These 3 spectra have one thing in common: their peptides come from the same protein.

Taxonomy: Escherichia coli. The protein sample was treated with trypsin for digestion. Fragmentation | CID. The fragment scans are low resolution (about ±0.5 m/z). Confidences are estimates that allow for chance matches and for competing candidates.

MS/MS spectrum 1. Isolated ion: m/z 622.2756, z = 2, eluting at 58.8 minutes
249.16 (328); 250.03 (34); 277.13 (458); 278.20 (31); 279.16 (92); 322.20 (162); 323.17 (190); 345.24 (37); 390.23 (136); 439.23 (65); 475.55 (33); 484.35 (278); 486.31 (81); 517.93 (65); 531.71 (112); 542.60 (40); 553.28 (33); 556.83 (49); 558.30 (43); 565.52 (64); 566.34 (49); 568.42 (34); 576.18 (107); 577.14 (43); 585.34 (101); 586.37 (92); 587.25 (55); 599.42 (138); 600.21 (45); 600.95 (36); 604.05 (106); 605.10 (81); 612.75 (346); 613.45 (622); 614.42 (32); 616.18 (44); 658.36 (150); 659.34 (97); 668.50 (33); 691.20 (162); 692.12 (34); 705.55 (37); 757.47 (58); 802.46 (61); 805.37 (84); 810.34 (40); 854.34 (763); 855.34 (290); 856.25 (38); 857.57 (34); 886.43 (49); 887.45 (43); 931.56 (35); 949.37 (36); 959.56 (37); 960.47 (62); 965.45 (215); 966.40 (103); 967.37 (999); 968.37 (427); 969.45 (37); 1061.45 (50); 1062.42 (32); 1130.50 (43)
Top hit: LYIYDHC(cam)PY [0.99]
Fragment matches:
- 249.16: a2
- 277.13: b2
- 279.16: y2
- 390.23: b3
- 439.23: y3
- 484.35: y7++
- 531.71: b8++
- 553.28: b4
- 576.18: y4
- 577.14: y4 isotope
- 613.45: p-H2O++
- 691.20: y5
- 692.12: y5 isotope
- 805.37: b6
- 854.34: y6
- 855.34: y6 isotope
- 949.37: y7-H2O
- 965.45: b7
- 966.40: b7 isotope
- 967.37: y7
- 968.37: y7 isotope
- 1062.42: b8
- 1130.50: y8

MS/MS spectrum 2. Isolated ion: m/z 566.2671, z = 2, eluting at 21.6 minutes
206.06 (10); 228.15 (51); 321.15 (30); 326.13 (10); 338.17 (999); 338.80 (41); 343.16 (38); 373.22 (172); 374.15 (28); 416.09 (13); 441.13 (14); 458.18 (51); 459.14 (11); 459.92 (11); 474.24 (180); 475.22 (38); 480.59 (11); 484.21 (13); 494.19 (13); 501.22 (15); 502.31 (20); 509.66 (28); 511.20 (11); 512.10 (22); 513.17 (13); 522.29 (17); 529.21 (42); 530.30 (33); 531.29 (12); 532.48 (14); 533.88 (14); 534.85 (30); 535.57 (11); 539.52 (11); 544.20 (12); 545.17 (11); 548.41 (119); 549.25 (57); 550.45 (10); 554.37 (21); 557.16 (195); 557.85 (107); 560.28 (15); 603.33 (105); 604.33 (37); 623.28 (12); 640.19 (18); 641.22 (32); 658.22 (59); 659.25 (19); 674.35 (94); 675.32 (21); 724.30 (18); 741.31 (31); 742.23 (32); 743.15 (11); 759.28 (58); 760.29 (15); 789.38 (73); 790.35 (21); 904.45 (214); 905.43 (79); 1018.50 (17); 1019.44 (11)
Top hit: LNDDAETPTR [0.99]
Fragment matches:
- 228.15: b2
- 338.17: y6++
- 343.16: b3
- 373.22: y3
- 374.15: y3 isotope
- 458.18: b4
- 459.14: b4 isotope
- 474.24: y4
- 475.22: y4 isotope
- 509.66: y9++
- 529.21: b5
- 557.16: p-H2O++
- 603.33: y5
- 604.33: y5 isotope
- 641.22: b6-NH3
- 658.22: b6
- 659.25: b6 isotope
- 674.35: y6
- 675.32: y6 isotope
- 741.31: b7-H2O
- 742.23: b7-NH3
- 743.15: b7-NH3 isotope
- 759.28: b7
- 760.29: b7 isotope
- 789.38: y7
- 790.35: y7 isotope
- 904.45: y8
- 905.43: y8 isotope

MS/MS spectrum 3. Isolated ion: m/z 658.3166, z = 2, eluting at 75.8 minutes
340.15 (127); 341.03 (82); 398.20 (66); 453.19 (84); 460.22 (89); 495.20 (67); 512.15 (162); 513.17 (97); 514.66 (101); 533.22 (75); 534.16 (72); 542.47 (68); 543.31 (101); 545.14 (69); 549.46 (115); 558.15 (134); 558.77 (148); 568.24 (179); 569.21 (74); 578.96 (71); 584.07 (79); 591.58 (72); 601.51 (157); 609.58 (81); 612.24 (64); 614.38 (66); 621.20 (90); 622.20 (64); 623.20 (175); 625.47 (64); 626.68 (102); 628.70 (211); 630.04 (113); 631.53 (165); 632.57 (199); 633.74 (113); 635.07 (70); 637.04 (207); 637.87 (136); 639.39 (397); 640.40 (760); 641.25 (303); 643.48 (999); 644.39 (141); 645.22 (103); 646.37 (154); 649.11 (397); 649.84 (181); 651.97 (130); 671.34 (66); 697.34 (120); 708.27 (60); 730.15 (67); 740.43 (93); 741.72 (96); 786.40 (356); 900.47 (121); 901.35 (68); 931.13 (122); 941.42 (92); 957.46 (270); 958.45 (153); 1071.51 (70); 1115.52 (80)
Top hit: EASAGNFADLLAH [0.99]
Fragment matches:
- 340.15: y3
- 398.20: b5-H2O
- 453.19: y4
- 512.15: b6-H2O
- 568.24: y5
- 569.21: y5 isotope
- 639.39: y6
- 649.11: p-H2O++
- 786.40: y7
- 900.47: y8
- 901.35: y8 isotope
- 957.46: y9
- 1071.51: b11-H2O
- 1115.52: y11

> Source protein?
Glutaredoxin 2 (grxB, P0AC61).

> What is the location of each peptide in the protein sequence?
LYIYDHCPY (3-11), LNDDAETPTR (32-41), EASAGNFADLLAH (127-139).

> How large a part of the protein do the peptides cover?
Residue count: 32 covered of 215 total (15%).